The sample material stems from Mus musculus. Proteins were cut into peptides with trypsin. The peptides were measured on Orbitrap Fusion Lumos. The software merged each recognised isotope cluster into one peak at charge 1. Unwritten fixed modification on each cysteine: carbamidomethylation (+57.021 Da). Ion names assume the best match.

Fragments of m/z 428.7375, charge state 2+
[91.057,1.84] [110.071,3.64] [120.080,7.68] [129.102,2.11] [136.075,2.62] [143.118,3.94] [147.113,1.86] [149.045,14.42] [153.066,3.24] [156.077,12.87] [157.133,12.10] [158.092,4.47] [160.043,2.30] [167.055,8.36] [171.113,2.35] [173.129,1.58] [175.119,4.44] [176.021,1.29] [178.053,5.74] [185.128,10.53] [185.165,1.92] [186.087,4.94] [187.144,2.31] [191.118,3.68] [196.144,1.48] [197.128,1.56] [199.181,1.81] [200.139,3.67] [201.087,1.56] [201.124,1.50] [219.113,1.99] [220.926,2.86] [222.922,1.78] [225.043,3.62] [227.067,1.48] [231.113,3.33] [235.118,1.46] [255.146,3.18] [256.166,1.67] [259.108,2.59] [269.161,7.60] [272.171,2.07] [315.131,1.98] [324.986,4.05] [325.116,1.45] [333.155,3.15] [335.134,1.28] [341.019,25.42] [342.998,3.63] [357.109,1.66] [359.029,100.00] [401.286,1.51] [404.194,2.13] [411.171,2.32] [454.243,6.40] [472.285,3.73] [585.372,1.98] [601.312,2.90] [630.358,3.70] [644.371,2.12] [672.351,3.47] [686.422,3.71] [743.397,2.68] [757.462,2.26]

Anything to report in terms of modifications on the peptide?
No, nothing to report.

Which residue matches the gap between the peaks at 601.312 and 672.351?
Taking the difference yields 71.039, in agreement with alanine (A), residue mass 71.037.

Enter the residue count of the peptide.
Residues: 8.

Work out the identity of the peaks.
156.077: y(1)
269.161: y(2)
454.243: y(4)
601.312: y(5)
672.351: y(6)
743.397: y(7)
185.128: b(2)
256.166: b(3)
219.113: y(4)-NH3^2+
157.133: a(2)
333.155: internal-FGQ
404.194: internal-AFGQ
110.071: H immonium
120.080: F immonium

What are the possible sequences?
LAAFGQLH [confident]